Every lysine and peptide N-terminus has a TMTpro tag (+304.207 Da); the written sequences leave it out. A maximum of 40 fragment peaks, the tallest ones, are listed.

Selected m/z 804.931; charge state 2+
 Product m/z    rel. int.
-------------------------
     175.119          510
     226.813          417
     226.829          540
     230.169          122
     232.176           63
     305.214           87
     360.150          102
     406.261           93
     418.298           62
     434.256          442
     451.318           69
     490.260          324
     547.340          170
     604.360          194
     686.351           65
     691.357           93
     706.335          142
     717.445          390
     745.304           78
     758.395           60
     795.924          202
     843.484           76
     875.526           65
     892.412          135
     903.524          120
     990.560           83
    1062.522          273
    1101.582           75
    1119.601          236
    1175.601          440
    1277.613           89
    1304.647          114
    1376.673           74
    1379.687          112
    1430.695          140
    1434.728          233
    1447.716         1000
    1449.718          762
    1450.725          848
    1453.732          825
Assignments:
175.119: y1 +R
490.260: y4 +LSD
706.335: y6 +SE
892.412: y7 +W
1062.522: y9 +GL
1175.601: y10 +L
434.256: b1 +E
547.340: b2 +L
604.360: b3 +G
717.445: b4 +L
903.524: b5 +W
990.560: b6 +S
1119.601: b7 +E
1434.728: b10 +LSD
360.150: y3-NH3
1101.582: b7-H2O
406.261: a1
875.526: a5
795.924: precursor-H2O++
305.214: intact tag
Suggested sequence: ELGLWSELSDR, probability 99%
Mods: only the fixed ones | Formula: C65[13C]7H114N16[15N]2O23 | Calculated monoisotopic mass: 1607.8480 Da | Matched intensity: 43% | Taxon: Bdellovibrio bacteriovorus

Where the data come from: The sample comes from Bdellovibrio bacteriovorus HD100. Conditions of this sample: strain: HD100 and K-12 MG1655; material: cell pellet; genotype: wild type; medium: Ca/HEPES buffer. Proteolytic enzyme: trypsin. What were the spectra measured on? Orbitrap Fusion Lumos.